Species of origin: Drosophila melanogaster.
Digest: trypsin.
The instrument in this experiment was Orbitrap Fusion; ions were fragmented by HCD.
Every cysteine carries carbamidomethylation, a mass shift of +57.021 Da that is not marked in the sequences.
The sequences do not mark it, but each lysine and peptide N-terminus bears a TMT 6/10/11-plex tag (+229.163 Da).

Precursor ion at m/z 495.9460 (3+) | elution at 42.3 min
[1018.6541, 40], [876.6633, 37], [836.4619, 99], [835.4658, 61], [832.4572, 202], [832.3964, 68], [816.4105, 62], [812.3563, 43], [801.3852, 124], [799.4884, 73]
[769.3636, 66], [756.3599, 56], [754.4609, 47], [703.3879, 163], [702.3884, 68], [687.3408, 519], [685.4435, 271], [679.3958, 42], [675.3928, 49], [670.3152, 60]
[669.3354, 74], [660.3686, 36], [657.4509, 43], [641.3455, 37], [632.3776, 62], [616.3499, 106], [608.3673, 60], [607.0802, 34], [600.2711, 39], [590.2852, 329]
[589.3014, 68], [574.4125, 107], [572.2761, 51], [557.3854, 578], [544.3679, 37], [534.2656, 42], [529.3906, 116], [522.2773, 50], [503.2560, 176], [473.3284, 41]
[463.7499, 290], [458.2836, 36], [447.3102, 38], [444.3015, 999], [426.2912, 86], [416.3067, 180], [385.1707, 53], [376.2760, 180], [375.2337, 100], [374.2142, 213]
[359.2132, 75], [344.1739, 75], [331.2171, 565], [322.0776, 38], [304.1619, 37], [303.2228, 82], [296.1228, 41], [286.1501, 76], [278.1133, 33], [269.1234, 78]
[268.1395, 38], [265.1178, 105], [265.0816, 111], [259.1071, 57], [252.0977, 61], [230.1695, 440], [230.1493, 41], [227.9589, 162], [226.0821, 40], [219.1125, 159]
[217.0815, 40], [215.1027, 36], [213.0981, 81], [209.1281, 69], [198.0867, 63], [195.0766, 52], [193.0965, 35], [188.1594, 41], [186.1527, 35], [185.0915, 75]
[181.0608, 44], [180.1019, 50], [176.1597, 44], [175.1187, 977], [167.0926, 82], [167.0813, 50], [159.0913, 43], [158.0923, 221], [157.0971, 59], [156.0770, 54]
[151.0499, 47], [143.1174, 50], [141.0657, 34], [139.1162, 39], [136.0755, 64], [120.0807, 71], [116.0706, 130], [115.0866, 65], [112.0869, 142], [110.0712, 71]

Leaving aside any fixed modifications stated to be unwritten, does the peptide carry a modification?
None to report.

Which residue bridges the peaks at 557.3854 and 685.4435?
gap=128.0581; residue=glutamine (Q); residue mass=128.0586

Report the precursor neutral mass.
1484.816 Da, from (m/z − 1.00728) × 3.

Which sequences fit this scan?
TIIQNPSEAQR (prob. 0.99)

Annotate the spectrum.
b2 444.30, y1 175.12, b3 557.39, b1 331.22, y6 687.34, cleaved tag 230.17, y5 590.29, b4 685.44, y1-NH3 158.09, y3 374.21, a2 416.31, y4 503.26, imm. R-NH3 112.09, y7 801.39, a3 529.39, b2-H2O 426.29, a1 303.22, y2-NH3 286.15, y6^2+ 344.17, PS internal 185.09, y6-H2O 669.34, b5 799.49, y6-NH3 670.32, PS-CO internal 157.10, PSEA internal 385.17, y5-H2O 572.28, PS-H2O internal 167.08, a4 657.45, SE internal 217.08

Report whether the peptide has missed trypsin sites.
None were missed.

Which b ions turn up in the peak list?
b1, b2, b3, b4 and b5.